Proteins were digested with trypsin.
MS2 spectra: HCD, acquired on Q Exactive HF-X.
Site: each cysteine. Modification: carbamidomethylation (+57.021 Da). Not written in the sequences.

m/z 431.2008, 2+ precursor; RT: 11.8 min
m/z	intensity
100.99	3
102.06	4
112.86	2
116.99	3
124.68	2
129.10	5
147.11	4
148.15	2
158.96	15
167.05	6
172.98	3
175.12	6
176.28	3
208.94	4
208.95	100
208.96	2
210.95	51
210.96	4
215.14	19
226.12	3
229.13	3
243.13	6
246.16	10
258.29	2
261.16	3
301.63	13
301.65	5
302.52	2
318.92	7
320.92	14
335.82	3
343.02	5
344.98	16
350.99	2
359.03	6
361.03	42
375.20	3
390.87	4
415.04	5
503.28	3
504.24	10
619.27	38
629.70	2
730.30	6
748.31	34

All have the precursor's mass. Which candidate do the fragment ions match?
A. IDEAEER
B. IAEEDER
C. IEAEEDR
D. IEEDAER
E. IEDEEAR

The answer is E.

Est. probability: 0.99
Peak labels: E immonium 102.06; y(1) 175.12; a(2) 215.14; y(2)-NH3 229.13; b(2) 243.13; y(2) 246.16; y(3) 375.20; y(4) 504.24; y(5) 619.27; y(6)-H2O 730.30; y(6) 748.31